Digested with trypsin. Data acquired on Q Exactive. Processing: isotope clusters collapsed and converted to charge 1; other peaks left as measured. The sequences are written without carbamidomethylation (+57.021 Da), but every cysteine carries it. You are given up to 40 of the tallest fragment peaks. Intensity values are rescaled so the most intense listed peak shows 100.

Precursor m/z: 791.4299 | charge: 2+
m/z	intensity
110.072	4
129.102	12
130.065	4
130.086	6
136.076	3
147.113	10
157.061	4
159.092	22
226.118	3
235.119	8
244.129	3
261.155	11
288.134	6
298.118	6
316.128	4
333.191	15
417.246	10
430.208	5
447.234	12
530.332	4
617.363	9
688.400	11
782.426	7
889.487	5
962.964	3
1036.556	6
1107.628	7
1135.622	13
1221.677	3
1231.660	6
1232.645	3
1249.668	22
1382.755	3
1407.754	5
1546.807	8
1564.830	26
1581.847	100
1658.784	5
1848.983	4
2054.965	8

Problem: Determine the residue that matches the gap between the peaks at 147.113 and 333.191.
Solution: Spacing 186.078 -> tryptophan (W), residue mass 186.079.

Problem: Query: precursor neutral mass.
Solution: M = (m/z − 1.00728) × 2 = 1580.845 Da.

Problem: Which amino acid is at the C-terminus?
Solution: K, lysine.

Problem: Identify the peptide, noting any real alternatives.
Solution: {"QAGSIRYIFVNWK": 0.99}

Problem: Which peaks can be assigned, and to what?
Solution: y1-H2O 129.102, y1-NH3 130.086, Imm-Y 136.076, y1 147.113, Imm-W 159.092, y2 333.191, y3-NH3 430.208, y3 447.234, prec-H2O²⁺ 782.426, b8 889.487, b9 1036.556, a10 1107.628, b10 1135.622, y9-NH3 1221.677, b11-H2O 1231.660, b11-NH3 1232.645, b11 1249.668, y11 1382.755, prec 1581.847

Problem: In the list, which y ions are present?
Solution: y1, y2, y3 and y11.

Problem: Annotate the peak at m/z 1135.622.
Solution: mz=1135.622; ion=b10; description=the first 10 residues (QAGSIRYIFV), charge 1+

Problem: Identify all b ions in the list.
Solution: b8, b9, b10 and b11.